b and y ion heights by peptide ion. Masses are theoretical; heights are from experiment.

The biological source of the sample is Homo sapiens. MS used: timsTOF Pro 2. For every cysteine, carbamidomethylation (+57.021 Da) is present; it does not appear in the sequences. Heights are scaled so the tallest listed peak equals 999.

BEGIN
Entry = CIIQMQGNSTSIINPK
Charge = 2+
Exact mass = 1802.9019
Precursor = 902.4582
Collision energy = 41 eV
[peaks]
244.166 : 999 y2, 515.265 : 826 b4, 387.206 : 734 b3, 274.122 : 658 b2, 1030.553 : 586 y10
774.364 : 560 b6, 1289.652 : 464 y12, 772.456 : 459 y7, 1417.710 : 214 y13
END

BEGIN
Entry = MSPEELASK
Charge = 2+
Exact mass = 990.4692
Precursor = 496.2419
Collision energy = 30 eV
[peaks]
773.404 : 999 y7, 305.182 : 515 y3, 860.436 : 468 y8, 547.309 : 418 y5, 418.266 : 359 y4
676.351 : 351 y6, 758.339 : 129 b7
END

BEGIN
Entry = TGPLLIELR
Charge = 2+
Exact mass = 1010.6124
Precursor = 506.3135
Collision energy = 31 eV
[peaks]
756.498 : 999 y6, 530.330 : 857 y4, 643.414 : 755 y5, 853.551 : 564 y7, 369.213 : 560 b4
288.203 : 504 y2, 256.129 : 458 b3, 417.246 : 458 y3, 910.572 : 409 y8, 482.297 : 307 b5
END

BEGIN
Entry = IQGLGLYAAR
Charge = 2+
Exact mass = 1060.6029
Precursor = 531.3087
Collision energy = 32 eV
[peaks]
820.468 : 999 y8, 650.362 : 690 y6, 948.526 : 376 y9, 480.257 : 351 y4, 763.446 : 343 y7
299.171 : 263 b3, 242.150 : 240 b2, 582.361 : 235 b6, 469.277 : 157 b5, 412.255 : 155 b4
593.341 : 133 y5, 317.193 : 95 y3
END

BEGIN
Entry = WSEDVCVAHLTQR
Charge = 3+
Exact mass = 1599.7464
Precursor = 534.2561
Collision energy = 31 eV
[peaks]
654.368 : 999 y5, 707.841 : 728 y12^2+, 303.178 : 675 y2, 725.405 : 661 y6, 542.290 : 561 y9^2+
517.309 : 521 y4, 664.325 : 515 y11^2+, 599.804 : 471 y10^2+, 404.225 : 408 y3, 412.741 : 381 y7^2+
1198.600 : 368 y10, 777.287 : 351 b6, 824.474 : 307 y7, 984.504 : 200 y8, 492.756 : 137 y8^2+
363.206 : 80 y6^2+
END

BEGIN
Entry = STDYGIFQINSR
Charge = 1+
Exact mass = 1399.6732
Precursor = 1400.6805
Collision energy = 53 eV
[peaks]
1097.574 : 999 y9, 524.199 : 992 b5, 784.351 : 656 b7, 877.489 : 388 y7, 1025.494 : 336 b9
637.283 : 171 b6
END

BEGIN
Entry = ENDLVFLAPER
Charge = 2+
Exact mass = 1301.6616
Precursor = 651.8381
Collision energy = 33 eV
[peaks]
732.404 : 999 y6, 359.120 : 678 b3, 831.472 : 666 y7, 401.214 : 548 y3, 472.251 : 522 y4
472.204 : 486 b4, 571.272 : 476 b5, 244.093 : 405 b2, 831.425 : 365 b7, 304.162 : 317 y2
718.341 : 280 b6, 902.462 : 278 b8, 585.336 : 264 y5, 944.556 : 264 y8, 1059.583 : 208 y9
END

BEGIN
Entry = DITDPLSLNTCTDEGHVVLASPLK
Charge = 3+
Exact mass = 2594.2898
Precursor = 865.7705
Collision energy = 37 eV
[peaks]
229.118 : 999 b2, 330.166 : 980 b3, 1133.573 : 919 y21^2+, 970.991 : 882 y18^2+, 655.330 : 864 b6
575.335 : 846 y11^2+, 542.246 : 699 b5, 628.403 : 680 y6, 727.471 : 680 y7, 1076.059 : 607 y20^2+
855.446 : 576 b8, 632.848 : 539 y12^2+, 927.475 : 190 y17^2+, 445.193 : 147 b4
END